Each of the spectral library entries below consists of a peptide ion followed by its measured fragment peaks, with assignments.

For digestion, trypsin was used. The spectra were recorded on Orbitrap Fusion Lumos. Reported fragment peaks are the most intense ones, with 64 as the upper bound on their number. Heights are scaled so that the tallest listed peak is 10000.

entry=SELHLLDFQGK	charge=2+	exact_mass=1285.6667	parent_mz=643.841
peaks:
[957.513,10000] "y8";
[820.454,5039] "y7";
[707.371,4148] "y6";
[467.224,3569] "b4";
[110.071,3350] "imm(H)";
[204.134,2949] "y2";
[808.418,2834] "b7";
[251.150,2473] "int LH";
[580.308,2417] "b5";
[217.081,2369] "b2";
[439.229,1837] "a4";
[1070.597,1833] "y9";
[594.286,1676] "y5";
[129.102,1283] "y1-H2O";
[223.155,1119] "int LH-CO";
[315.165,1058] "y3-NH3";
[189.086,1037] "a2";
[955.487,1013] "b8";
[552.313,1011] "a5";
[693.392,1010] "b6";
[332.192,974] "y3";
[288.202,969];
[120.081,924] "imm(F)";
[147.113,834] "y1";
[364.234,755] "int LHL";
[927.491,640] "a8";
[940.489,610] "y8-NH3";
[626.330,566];
[186.124,546] "y2-H2O";
[1268.652,545];
[754.386,506];
[444.223,497];
[130.086,487] "y1-NH3";
[803.429,486] "y7-NH3";
[1083.544,466] "b9";
[314.181,454] "y3-H2O";
[276.134,423] "int FQ";
[101.071,419] "imm(Q)";
[690.347,419] "y6-NH3";
[592.347,392];
[270.144,388];
[972.514,383];
[234.123,321];
[342.203,317] "int LLD";
[577.261,302] "y5-NH3";
[1181.630,263] "y10-H2O";
[166.060,259];
[1232.644,257];
[739.414,235];
[187.107,226] "y2-NH3";
[1140.563,220] "b10";
[811.406,216];
[867.468,215];
[330.165,213] "b3";
[391.158,212] "int DFQ";
[504.240,211];
[462.231,206] "y4-NH3";
[562.297,205] "b5-H2O";
[235.107,205];
[165.102,203];
[171.076,194];
[346.222,190];
[1199.634,186] "y10";
[449.215,180] "b4-H2O"
//
Estimated probability: 99%

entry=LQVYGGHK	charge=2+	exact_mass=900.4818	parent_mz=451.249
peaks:
[660.343,10000] "y6";
[561.277,6974] "y5";
[242.149,6756] "b2";
[131.118,5611];
[175.119,5090];
[426.220,5066];
[398.212,3886] "y4";
[136.076,3331] "imm(Y)";
[624.320,2823];
[110.071,2800] "imm(H)";
[225.123,2771] "b2-NH3";
[129.102,2443] "y1-H2O";
[539.299,2434];
[527.270,2328];
[771.376,2167] "y7-NH3";
[743.403,1995];
[249.158,1976];
[284.171,1969] "y2";
[486.243,1950];
[386.196,1726] "y7-NH3²⁺";
[385.703,1638];
[415.174,1590] "int YGGH";
[514.243,1521];
[390.211,1425];
[642.337,1401];
[120.081,1399];
[387.180,1312];
[208.097,1307];
[235.120,1115];
[321.158,1109];
[147.113,1106] "y1";
[252.110,1071] "int GGH";
[281.143,1052] "y5²⁺";
[433.181,959];
[532.255,914];
[178.211,879];
[543.269,850];
[266.162,846] "y2-H2O";
[788.413,780] "y7";
[198.088,707];
[341.190,699] "y3";
[130.086,698] "y1-NH3";
[527.266,684];
[131.082,676];
[597.283,660];
[303.660,635];
[753.363,600];
[156.076,592];
[177.103,592];
[277.157,569];
[313.166,559];
[195.087,553] "int GH";
[643.289,553];
[214.155,545] "a2";
[376.697,544];
[335.172,535];
[312.665,532];
[200.140,520];
[433.727,510];
[183.112,502];
[338.189,499];
[159.076,477];
[373.197,433];
[542.231,433]
//
Estimated probability: 99%

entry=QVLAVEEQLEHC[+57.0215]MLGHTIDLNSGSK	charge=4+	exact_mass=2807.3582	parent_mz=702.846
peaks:
[934.479,10000] "y9";
[200.139,8815] "a2";
[2397.109,8732] "y21";
[2772.323,8438];
[324.190,7842] "b3-NH3";
[720.351,6607] "y7";
[2468.143,6491] "y22";
[2280.023,6471] "y20-H2O";
[183.112,5568];
[2581.223,5530] "y23";
[110.071,5410] "imm(H)";
[1532.708,5389] "y14";
[182.128,5302];
[833.432,5232] "y8";
[2790.329,5149];
[605.326,4698] "y6";
[440.284,4312];
[2150.994,4176] "y19-H2O";
[835.892,4132] "y15²⁺ isotope";
[1798.814,4072] "y16";
[2298.046,3966] "y20";
[1128.545,3886] "y11";
[1780.800,3819] "y16-H2O";
[2022.924,3786] "y18-NH3";
[228.133,3639] "b2";
[395.227,3343] "b4-NH3";
[1912.892,3331];
[835.397,3130] "y15²⁺";
[185.128,3097] "int LA";
[210.123,2995] "b2-H2O";
[2379.085,2974] "y21-H2O";
[2263.005,2968];
[2168.989,2662] "y19";
[2150.961,2630];
[1418.658,2506] "b12-H2O";
[766.700,2446];
[767.008,2343];
[956.461,2272] "y17²⁺";
[129.102,2181] "y1-H2O";
[143.118,2121] "int AV-CO";
[656.265,2117];
[157.133,1881] "int LA-CO";
[378.198,1854] "y4";
[1053.529,1849] "y10-H2O";
[1651.750,1834] "y15-H2O";
[1549.707,1831] "b13-H2O";
[1719.802,1749] "b15-H2O";
[503.271,1678];
[147.113,1662] "y1";
[1828.869,1659];
[947.435,1636] "y17-H2O²⁺";
[1813.864,1580];
[754.679,1578];
[879.442,1539] "b8-H2O";
[1071.531,1533];
[1150.518,1524];
[2039.947,1504] "y18";
[674.648,1503];
[171.112,1499] "int AV";
[323.205,1496] "b3-H2O";
[817.373,1493];
[1071.540,1474] "y10";
[394.242,1444] "b4-H2O";
[229.116,1411] "int VE"
//
Estimated probability: 99%